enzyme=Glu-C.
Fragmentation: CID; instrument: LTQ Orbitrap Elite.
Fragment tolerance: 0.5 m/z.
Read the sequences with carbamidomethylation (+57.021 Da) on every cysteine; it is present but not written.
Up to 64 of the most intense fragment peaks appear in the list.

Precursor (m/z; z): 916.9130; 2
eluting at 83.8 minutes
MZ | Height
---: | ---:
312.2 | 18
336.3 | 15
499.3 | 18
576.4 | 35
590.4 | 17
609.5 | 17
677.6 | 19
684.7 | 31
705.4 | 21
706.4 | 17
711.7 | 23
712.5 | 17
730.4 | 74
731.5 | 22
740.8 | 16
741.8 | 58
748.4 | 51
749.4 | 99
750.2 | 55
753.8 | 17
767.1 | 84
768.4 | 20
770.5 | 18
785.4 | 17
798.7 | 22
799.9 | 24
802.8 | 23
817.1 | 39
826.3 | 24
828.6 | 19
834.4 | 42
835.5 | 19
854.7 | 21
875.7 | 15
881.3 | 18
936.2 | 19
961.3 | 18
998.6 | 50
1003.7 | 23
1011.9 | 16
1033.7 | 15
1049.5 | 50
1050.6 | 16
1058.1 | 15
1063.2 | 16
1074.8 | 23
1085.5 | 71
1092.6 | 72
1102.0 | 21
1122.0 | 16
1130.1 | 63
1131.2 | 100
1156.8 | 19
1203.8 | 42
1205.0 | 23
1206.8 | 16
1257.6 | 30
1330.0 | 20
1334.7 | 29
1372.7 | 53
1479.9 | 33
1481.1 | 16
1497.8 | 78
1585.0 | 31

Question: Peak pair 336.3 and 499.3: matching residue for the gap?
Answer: Observed difference: 163.0. Matching residue: tyrosine (Y). Residue mass: 163.1.

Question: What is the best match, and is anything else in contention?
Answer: YTPVDTASSGINQYSTE
P(correct): 99%

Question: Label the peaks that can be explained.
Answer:
y3	336.3
y4	499.3
b5	576.4
b7-H2O	730.4
b7-H2O M+1	731.5
b7	748.4
y9	998.6
y10	1085.5
b11	1092.6
y12	1257.6
b13	1334.7
y13	1372.7
b14	1497.8

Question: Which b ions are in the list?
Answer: b5, b7, b11, b13 and b14.